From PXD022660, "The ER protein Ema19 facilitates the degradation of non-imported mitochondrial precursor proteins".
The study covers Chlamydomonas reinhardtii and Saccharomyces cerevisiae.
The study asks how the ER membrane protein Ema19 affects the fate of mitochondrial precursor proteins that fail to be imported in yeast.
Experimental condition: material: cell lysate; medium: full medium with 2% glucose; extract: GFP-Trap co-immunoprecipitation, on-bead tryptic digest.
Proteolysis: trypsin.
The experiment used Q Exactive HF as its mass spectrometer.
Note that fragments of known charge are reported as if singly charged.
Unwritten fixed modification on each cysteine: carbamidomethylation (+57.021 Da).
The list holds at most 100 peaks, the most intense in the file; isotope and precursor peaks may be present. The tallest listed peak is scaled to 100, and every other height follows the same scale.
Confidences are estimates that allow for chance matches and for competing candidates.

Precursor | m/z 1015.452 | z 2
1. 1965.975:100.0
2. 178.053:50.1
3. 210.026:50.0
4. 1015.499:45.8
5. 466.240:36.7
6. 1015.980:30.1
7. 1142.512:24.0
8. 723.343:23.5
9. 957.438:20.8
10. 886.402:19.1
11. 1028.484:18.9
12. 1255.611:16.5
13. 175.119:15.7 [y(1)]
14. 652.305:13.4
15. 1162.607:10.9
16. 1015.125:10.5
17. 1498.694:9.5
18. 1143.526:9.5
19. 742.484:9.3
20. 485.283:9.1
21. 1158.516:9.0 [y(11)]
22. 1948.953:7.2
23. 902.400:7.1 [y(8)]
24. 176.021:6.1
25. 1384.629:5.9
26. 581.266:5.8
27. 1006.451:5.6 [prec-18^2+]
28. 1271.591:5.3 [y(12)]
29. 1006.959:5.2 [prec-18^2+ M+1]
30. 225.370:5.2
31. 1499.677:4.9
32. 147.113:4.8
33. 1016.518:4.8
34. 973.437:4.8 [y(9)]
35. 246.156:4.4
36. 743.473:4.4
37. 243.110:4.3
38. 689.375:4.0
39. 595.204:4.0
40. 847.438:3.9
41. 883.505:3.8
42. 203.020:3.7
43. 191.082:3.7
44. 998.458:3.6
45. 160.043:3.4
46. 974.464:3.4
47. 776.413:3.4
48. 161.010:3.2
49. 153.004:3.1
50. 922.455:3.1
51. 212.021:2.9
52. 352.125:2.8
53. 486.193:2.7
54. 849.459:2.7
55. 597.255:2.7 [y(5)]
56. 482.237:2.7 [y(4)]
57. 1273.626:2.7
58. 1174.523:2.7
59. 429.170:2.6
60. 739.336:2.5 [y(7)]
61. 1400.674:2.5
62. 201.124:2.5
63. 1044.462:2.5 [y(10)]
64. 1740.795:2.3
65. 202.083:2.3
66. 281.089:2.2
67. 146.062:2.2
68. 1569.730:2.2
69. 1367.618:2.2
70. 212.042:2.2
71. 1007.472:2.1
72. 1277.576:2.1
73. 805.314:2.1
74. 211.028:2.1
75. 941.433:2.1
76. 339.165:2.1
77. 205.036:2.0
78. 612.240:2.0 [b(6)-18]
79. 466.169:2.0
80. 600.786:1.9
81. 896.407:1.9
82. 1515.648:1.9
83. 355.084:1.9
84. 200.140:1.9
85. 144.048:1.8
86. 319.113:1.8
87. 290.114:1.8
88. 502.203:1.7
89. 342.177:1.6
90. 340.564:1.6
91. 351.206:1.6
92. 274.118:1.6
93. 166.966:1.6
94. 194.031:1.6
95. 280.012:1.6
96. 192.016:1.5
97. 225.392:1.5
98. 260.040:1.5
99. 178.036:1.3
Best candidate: WAGNSNELNAAYAADGYSR
Estimated probability: 90%
PTMs: none
Calculated mass: 2028.8926 Da
Explained intensity: 8%
From protein: Thiamine metabolism regulatory protein THI3 (THI3, Q07471)
Species: Saccharomyces cerevisiae
Precursor neutral mass: 2028.889 Da
Order taken from the database: W1-E7, G16-S18